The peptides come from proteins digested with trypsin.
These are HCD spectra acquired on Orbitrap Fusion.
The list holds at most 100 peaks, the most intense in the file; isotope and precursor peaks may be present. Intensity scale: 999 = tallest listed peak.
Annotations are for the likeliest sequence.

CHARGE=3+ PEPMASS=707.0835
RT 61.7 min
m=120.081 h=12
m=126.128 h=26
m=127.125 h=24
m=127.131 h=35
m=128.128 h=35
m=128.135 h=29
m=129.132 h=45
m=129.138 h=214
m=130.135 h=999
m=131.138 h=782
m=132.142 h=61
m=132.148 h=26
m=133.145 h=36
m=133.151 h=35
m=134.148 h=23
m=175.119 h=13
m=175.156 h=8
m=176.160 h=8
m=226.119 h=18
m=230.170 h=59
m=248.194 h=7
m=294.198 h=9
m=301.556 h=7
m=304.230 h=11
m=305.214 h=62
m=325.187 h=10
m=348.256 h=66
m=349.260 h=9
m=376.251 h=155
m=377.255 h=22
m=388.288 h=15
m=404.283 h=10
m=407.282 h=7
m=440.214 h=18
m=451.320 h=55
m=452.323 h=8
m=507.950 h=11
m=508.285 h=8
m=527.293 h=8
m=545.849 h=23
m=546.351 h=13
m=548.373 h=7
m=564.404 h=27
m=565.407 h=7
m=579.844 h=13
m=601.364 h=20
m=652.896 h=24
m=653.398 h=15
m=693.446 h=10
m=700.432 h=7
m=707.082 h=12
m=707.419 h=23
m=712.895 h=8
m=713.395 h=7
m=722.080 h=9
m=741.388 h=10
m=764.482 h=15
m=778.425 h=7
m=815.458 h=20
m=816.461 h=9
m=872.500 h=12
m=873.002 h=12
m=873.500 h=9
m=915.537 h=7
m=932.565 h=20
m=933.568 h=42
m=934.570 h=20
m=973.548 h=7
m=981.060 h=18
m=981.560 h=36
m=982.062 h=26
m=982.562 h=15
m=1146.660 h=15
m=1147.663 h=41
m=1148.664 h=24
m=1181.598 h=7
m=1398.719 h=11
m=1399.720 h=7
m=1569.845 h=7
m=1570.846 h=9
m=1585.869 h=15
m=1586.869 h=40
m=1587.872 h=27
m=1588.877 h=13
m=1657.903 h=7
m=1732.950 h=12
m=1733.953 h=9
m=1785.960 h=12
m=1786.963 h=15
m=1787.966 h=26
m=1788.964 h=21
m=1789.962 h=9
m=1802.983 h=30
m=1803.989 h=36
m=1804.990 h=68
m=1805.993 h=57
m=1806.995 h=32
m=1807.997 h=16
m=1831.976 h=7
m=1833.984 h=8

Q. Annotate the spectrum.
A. 126.128 = reporter, 127.125 = reporter, 127.131 = reporter, 128.128 = reporter, 128.135 = reporter, 129.132 = reporter, 129.138 = reporter, 130.135 = reporter, 131.138 = reporter, 132.142 = reporter, 132.148 = reporter, 133.145 = reporter, 133.151 = reporter, 134.148 = reporter, 305.214 = whole tag, 325.187 = internal PQV, 348.256 = a1, 349.260 = a1 isotope, 376.251 = b1, 377.255 = b1 isotope, 440.214 = internal PQVD, 451.320 = y1, 452.323 = y1 isotope, 545.849 = y7 2+, 546.351 = y7 2+ isotope, 564.404 = y2, 565.407 = y2 isotope, 601.364 = b3, 652.896 = y9 2+, 653.398 = y9 2+ isotope, 693.446 = y3, 700.432 = b4, 707.082 = parent 3+, 707.419 = parent 3+ isotope, 764.482 = y4, 778.425 = b12 2+, 815.458 = b5, 816.461 = b5 isotope, 872.500 = y13 2+, 873.002 = y13 2+ isotope, 873.500 = y13 2+ 2nd isotope

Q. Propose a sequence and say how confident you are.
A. [TMTpro]-APQVDVDRAVAELK[TMTpro], 0.99

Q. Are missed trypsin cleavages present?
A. Number missed: 1, directly after R8.

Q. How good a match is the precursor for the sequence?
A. m/z (calc) = 707.0837; error = -0.3 ppm.

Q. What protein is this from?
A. Glycine--tRNA ligase (Gars1, Q5I0G4), residues 75 to 88.

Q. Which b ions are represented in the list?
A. b1, b3, b4, b5 and b12.